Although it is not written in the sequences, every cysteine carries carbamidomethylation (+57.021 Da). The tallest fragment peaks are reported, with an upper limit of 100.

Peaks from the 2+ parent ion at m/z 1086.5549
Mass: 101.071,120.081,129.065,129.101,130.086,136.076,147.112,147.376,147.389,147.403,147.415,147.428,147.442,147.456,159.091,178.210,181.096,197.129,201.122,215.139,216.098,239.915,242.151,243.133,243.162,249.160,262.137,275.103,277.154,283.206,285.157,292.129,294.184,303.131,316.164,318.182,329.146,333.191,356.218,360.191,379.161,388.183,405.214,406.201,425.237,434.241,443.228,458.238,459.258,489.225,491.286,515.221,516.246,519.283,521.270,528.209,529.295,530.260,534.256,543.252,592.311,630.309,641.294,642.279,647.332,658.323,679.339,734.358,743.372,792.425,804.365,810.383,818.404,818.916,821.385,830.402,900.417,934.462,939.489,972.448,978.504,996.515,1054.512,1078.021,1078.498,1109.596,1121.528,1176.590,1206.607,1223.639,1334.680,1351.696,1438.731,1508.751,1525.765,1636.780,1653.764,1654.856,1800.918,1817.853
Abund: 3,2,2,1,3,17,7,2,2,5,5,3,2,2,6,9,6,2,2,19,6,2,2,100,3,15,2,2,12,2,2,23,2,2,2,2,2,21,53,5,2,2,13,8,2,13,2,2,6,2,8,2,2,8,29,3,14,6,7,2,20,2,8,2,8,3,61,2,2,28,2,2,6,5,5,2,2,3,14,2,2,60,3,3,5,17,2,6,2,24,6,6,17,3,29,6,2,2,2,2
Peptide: IELYQSSQNLGFISASTWK
Confidence: 99%
Molecular formula: C99H150N24O31
Calculated monoisotopic mass: 2171.0899 Da
Precursor error: +2.5 ppm
Observed mass: 2171.095 Da
Residues whose order the peaks leave open: I1-E2
Assigned peaks: 147.112 is y1, 333.191 is y2, 434.241 is y3, 521.270 is y4, 592.311 is y5, 679.339 is y6, 792.425 is y7, 939.489 is y8, 996.515 is y9, 1109.596 is y10, 1223.639 is y11, 1351.696 is y12, 1438.731 is y13, 1525.765 is y14, 243.133 is b2, 356.218 is b3, 519.283 is b4, 647.332 is b5, 1176.590 is b10, 129.101 is y1-H2O, 130.086 is y1-NH3, 316.164 is y2-NH3, 978.504 is y9-H2O, 1206.607 is y11-NH3, 1334.680 is y12-NH3, 1508.751 is y14-NH3, 1636.780 is y15-NH3, 818.404 is y15-H2O++, 630.309 is b5-NH3, 804.365 is b7-NH3, 215.139 is a2, 491.286 is a4, 201.122 is IS internal, 216.098 is QS internal, 249.160 is LY-CO internal, 277.154 is LY internal, 285.157 is NLG internal, 292.129 is YQ internal, 303.131 is QSS internal, 318.182 is LGF internal, 379.161 is YQS internal, 388.183 is ELY-H2O internal, 405.214 is LYQ internal, 406.201 is ELY internal, 443.228 is SQNL internal, 534.256 is ELYQ internal, 101.071 is imm. Q, 120.081 is imm. F, 136.076 is imm. Y, 159.091 is imm. W, 818.916 is y15-H2O++ iso1

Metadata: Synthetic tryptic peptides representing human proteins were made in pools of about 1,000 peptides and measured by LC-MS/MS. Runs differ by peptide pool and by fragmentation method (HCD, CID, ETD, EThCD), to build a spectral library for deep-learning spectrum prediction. Sample details: run type: standard; material: synthetic tryptic peptide pool. Spectra were acquired by HCD fragmentation; the instrument was Orbitrap Fusion ETD. Sample: chemically synthesised peptides.